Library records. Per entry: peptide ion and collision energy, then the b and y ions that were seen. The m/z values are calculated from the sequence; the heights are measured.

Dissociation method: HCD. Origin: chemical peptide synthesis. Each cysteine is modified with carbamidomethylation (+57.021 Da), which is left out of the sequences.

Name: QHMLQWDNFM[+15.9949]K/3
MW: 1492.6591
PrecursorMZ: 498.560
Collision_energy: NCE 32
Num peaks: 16
147.113 30 y(1)
199.086 3 b(3)++
255.628 5 b(4)++
266.125 59 b(2)
294.148 38 y(2)
319.658 6 b(5)++
335.647 2 y(5)++
397.165 100 b(3)
428.687 3 y(6)++
441.217 33 y(3)
510.249 69 b(4)
555.260 59 y(4)
638.308 42 b(5)
670.286 78 y(5)
824.387 2 b(6)
856.366 45 y(6)

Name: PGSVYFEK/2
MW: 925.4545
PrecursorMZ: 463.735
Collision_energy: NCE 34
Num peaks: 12
147.113 77 y(1)
155.081 53 b(2)
242.114 30 b(3)
276.155 33 y(2)
341.182 19 b(4)
423.224 55 y(3)
504.245 94 b(5)
586.287 45 y(4)
651.314 4 b(6)
685.356 12 y(5)
772.388 30 y(6)
829.409 100 y(7)

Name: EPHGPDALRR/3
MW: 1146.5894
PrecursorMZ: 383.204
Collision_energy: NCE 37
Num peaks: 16
166.114 1 y(2)++
175.119 71 y(1)
222.656 3 y(3)++
227.103 1 b(2)
258.174 100 y(4)++
315.688 4 y(5)++
331.220 4 y(2)
364.162 1 b(3)
364.214 21 y(6)++
392.725 92 y(7)++
444.304 2 y(3)
461.254 17 y(8)++
515.341 7 y(4)
630.368 5 y(5)
727.421 4 y(6)
784.442 3 y(7)

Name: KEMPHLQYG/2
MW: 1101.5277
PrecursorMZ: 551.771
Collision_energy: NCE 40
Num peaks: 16
239.103 87 y(2)
258.145 26 b(2)
312.152 100 b(5)++
367.161 17 y(3)
368.694 40 b(6)++
389.185 46 b(3)
432.723 20 b(7)++
480.245 7 y(4)
486.238 19 b(4)
617.304 23 y(5)
623.297 79 b(5)
714.357 27 y(6)
736.381 40 b(6)
845.397 5 y(7)
864.440 8 b(7)
974.440 3 y(8)

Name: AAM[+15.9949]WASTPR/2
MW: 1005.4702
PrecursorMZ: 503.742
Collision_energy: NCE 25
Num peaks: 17
143.081 7 b(2)
175.119 2 y(1)
272.172 14 y(2)
290.117 35 b(3)
359.188 1 y(6)++
373.219 11 y(3)
432.705 72 y(7)++
460.251 48 y(4)
468.224 10 y(8)++
476.196 11 b(4)
531.289 68 y(5)
547.233 13 b(5)
634.265 2 b(6)
717.368 100 y(6)
735.313 1 b(7)
864.403 13 y(7)
935.440 1 y(8)

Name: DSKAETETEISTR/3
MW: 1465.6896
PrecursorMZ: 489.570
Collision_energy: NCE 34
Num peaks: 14
175.119 25 y(1)
203.066 3 b(2)
276.167 11 y(2)
363.199 95 y(3)
402.198 9 b(4)
476.283 100 y(4)
531.241 17 b(5)
596.272 3 b(11)++
605.325 42 y(5)
632.289 14 b(6)
706.373 39 y(6)
761.331 4 b(7)
862.379 3 b(8)
991.421 3 b(9)

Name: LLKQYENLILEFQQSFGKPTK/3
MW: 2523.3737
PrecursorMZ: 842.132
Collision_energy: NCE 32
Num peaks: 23
147.113 38 y(1)
227.175 43 b(2)
248.160 20 y(2)
345.213 91 y(3)
445.243 23 b(7)++
483.329 31 b(4)
501.785 29 b(8)++
530.330 40 y(5)
648.833 18 y(11)++
677.398 32 y(6)
764.430 70 y(7)
875.480 53 y(15)++
889.478 56 b(7)
892.489 45 y(8)
1002.562 100 b(8)
1020.547 65 y(9)
1021.533 41 y(17)++
1085.563 35 y(18)++
1115.646 43 b(9)
1149.610 41 y(19)++
1167.616 60 y(10)
1296.658 41 y(11)
1409.742 86 y(12)

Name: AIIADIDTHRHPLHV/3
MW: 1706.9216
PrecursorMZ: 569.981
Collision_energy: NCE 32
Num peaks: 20
118.086 1 y(1)
185.128 50 b(2)
255.145 43 y(2)
298.213 8 b(3)
368.229 3 y(3)
448.254 2 y(7)++
465.282 20 y(4)
498.778 12 y(8)++
556.291 7 y(9)++
602.341 4 y(5)
612.833 23 y(10)++
670.347 32 y(11)++
670.857 24 b(12)++
705.865 85 y(12)++
758.442 5 y(6)
762.408 100 y(13)++
818.950 3 y(14)++
895.501 3 y(7)
996.549 3 y(8)
1111.576 3 y(9)

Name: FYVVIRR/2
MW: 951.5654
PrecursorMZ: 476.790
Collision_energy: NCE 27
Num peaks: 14
175.119 95 y(1)
272.190 10 y(4)++
311.139 100 b(2)
321.724 42 y(5)++
331.220 9 y(2)
403.256 41 y(6)++
410.207 34 b(3)
444.304 27 y(3)
509.276 7 b(4)
543.373 54 y(4)
622.360 2 b(5)
642.441 66 y(5)
778.461 54 b(6)
805.504 7 y(6)

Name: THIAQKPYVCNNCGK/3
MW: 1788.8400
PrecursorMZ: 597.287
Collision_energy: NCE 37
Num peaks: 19
147.113 9 y(1)
204.134 9 y(2)
239.114 100 b(2)
352.198 29 b(3)
364.165 12 y(3)
388.724 2 b(7)++
423.235 7 b(4)
478.208 9 y(4)
551.294 4 b(5)
556.237 8 y(9)++
592.251 12 y(5)
620.284 4 y(10)++
719.832 4 y(12)++
752.281 32 y(6)
776.374 4 y(13)++
851.350 17 y(7)
1014.413 12 y(8)
1111.466 48 y(9)
1239.561 2 y(10)

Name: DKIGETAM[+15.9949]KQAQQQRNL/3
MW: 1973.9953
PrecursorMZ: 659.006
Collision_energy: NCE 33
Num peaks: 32
132.102 2 y(1)
244.129 100 b(2)
246.145 3 y(2)
357.213 56 b(3)
393.714 1 y(6)++
402.246 14 y(3)
414.235 5 b(4)
429.233 1 y(7)++
493.262 1 y(8)++
495.750 1 b(9)++
530.305 18 y(4)
543.277 5 b(5)
557.310 12 y(9)++
559.779 3 b(10)++
595.298 3 b(11)++
630.828 9 y(10)++
644.325 3 b(6)
658.363 32 y(5)
666.346 10 y(11)++
715.362 4 b(7)
716.870 18 y(12)++
723.356 1 b(13)++
781.391 6 y(13)++
786.422 24 y(6)
809.902 79 y(14)++
857.459 45 y(7)
862.398 3 b(8)
866.444 42 y(15)++
985.517 24 y(8)
990.492 2 b(9)
1113.612 10 y(9)
1260.648 2 y(10)

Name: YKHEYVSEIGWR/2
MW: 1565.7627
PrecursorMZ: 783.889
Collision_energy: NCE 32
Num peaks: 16
175.119 24 y(1)
292.166 18 b(2)
418.220 9 y(3)
429.224 9 b(3)
531.304 20 y(4)
558.267 10 b(4)
638.309 100 y(10)++
660.346 6 y(5)
702.357 11 y(11)++
721.330 5 b(5)
747.378 35 y(6)
820.399 5 b(6)
846.447 31 y(7)
1009.510 78 y(8)
1138.553 69 y(9)
1275.612 32 y(10)

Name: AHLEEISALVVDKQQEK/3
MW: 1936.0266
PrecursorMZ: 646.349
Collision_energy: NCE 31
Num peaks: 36
147.113 9 y(1)
209.103 100 b(2)
276.155 5 y(2)
322.187 29 b(3)
330.687 9 y(5)++
347.182 1 b(6)++
388.201 4 y(6)++
390.698 4 b(7)++
404.214 6 y(3)
426.217 4 b(8)++
437.735 18 y(7)++
451.230 7 b(4)
482.759 5 b(9)++
487.269 13 y(8)++
532.273 12 y(4)
543.811 8 y(9)++
579.330 5 y(10)++
580.273 16 b(5)
622.846 9 y(11)++
660.367 25 y(5)
679.388 8 y(12)++
693.357 15 b(6)
743.909 13 y(13)++
775.394 51 y(6)
780.389 15 b(7)
808.430 34 y(14)++
851.426 41 b(8)
864.973 71 y(15)++
874.463 77 y(7)
964.510 37 b(9)
973.531 46 y(8)
1063.578 11 b(10)
1086.615 16 y(9)
1157.652 7 y(10)
1244.684 14 y(11)
1277.674 1 b(12)

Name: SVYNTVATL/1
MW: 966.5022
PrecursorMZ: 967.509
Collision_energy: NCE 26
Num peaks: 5
464.214 23 b(4)
565.262 100 b(5)
664.330 78 b(6)
735.367 50 b(7)
836.415 28 b(8)